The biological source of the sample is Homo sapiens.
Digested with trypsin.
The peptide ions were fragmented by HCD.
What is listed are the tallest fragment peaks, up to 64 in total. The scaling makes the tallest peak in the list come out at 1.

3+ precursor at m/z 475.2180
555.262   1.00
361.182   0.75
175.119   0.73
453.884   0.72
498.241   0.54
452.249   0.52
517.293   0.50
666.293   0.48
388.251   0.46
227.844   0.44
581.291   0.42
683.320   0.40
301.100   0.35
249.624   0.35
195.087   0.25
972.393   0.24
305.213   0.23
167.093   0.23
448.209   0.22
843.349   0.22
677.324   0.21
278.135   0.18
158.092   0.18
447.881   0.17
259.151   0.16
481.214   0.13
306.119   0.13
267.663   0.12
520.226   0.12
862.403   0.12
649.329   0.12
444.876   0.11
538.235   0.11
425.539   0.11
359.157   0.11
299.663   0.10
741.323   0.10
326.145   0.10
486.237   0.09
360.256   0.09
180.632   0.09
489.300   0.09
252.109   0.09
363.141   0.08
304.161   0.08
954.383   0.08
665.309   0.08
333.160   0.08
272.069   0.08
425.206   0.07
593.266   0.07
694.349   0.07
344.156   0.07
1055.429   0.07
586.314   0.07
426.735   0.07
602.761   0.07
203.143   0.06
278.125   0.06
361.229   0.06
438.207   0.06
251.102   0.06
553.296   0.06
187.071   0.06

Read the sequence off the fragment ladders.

The precursor has m/z 475.2180 and charge 3+, which gives a neutral mass of 1422.632 Da.

y series, C-terminal residue first, counted from water plus a proton (19.018):
y1 175.119: +156.101 = R
y2 304.161: +129.042 = E
y3 361.182: +57.021 = G
y4 498.241: +137.059 = H
y5 555.262: +57.021 = G
y6 683.320: +128.058 = Q
y7 843.349: +160.029 = C(+57.02)
y8 972.393: +129.044 = E
Last y ion to whole peptide (MH+): 451.25 = M(+15.99) with the terminal +304.21

b ladder, starting at 1.007 for a proton, read from the N-terminus:
b1 452.249: +451.242 = M(+15.99) with the terminal +304.21
b2 581.291: +129.042 = E
b3 741.323: +160.032 = C(+57.02)

[TMTpro]-M[Oxidation]EC[Carbamidomethyl]QGHGER matches; calculated mass 1422.630 Da.

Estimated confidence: 99%
Marked peaks: 158.092 -> y1-NH3, 167.093 -> GH-CO internal, 175.119 -> y1, 187.071 -> GE internal, 195.087 -> GH internal, 249.624 -> y4++, 252.109 -> GHG internal, 278.135 -> y5++, 304.161 -> y2, 305.213 -> intact tag, 333.160 -> y6-H2O++, 344.156 -> y3-NH3, 361.182 -> y3, 452.249 -> b1, 453.884 -> precursor-CH4SO+++, 481.214 -> y4-NH3, 498.241 -> y4, 517.293 -> b2-CH4SO, 538.235 -> y5-NH3, 553.296 -> a2, 555.262 -> y5, 581.291 -> b2, 665.309 -> y6-H2O, 666.293 -> y6-NH3, 677.324 -> b3-CH4SO, 683.320 -> y6, 741.323 -> b3, 843.349 -> y7, 862.403 -> b5-CH4SO, 954.383 -> y8-H2O, 972.393 -> y8